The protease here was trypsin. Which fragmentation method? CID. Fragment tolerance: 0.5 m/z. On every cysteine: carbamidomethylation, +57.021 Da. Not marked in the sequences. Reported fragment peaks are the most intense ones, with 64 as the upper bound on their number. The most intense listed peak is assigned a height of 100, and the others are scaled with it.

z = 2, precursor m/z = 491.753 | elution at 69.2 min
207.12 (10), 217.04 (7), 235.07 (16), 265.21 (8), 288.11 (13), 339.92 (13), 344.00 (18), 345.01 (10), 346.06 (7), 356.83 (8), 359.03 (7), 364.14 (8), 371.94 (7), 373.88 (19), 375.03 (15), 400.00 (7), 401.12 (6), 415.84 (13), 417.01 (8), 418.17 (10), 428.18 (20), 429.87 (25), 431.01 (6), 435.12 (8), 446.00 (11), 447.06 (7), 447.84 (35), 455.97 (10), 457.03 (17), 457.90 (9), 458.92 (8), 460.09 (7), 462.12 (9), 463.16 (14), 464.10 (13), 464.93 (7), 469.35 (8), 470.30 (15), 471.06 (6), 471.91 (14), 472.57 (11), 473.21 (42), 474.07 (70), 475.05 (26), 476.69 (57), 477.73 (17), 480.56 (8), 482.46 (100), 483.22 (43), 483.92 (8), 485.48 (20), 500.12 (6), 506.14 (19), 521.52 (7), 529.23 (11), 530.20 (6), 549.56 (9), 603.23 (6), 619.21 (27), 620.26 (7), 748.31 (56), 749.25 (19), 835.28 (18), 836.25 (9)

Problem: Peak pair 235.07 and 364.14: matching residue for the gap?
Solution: The spacing of 129.07 matches glutamate (E), whose residue mass is 129.04.

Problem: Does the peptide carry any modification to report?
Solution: Yes. On the peptide: dioxidation on W5.

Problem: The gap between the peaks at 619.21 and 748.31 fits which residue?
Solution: A difference of 129.10 is observed; it matches glutamate (E), residue mass 129.04.

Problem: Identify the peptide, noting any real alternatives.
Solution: FSELW(diox)LR
Confidence: high, 85%

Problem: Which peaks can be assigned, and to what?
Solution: 288.11 -> y2+ | 506.14 -> y3+ | 619.21 -> y4+ | 748.31 -> y5+ | 835.28 -> y6+ | 418.17 -> y6++ | 235.07 -> b2+ | 364.14 -> b3+ | 217.04 -> b2-H2O+ | 207.12 -> a2+ | 482.46 -> precursor-H2O++ | 620.26 -> y4+ isotope | 749.25 -> y5+ isotope | 836.25 -> y6+ isotope